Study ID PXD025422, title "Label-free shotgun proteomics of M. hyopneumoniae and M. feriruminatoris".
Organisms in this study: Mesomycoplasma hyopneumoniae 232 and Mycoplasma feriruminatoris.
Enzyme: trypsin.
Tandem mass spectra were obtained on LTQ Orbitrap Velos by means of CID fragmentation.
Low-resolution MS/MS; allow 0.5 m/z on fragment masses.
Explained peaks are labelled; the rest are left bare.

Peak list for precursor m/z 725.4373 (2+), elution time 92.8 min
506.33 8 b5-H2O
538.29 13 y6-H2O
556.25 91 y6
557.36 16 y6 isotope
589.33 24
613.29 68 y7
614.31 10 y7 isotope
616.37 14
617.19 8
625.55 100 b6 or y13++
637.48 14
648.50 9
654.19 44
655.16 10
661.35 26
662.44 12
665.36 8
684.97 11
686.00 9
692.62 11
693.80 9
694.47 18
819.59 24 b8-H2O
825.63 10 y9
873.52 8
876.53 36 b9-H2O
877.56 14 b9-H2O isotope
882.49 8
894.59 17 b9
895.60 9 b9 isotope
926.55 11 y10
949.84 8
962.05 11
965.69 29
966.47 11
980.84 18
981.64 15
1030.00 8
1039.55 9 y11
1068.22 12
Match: SIPILTLVGPPGTGK
Confidence in the match: probable, 90%
Alternatives: nothing close
PTMs: none | Monoisotopic mass: 1448.8603 Da | Intensity explained: 55% | Bonds covered: 5 of 14 | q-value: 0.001 | From protein: Lon protease (lon, Q600B5) | Position in protein: 446-460 | Taxon: Mesomycoplasma hyopneumoniae | Precursor neutral mass: 1448.860 Da | Specificity: one end was not made by the enzyme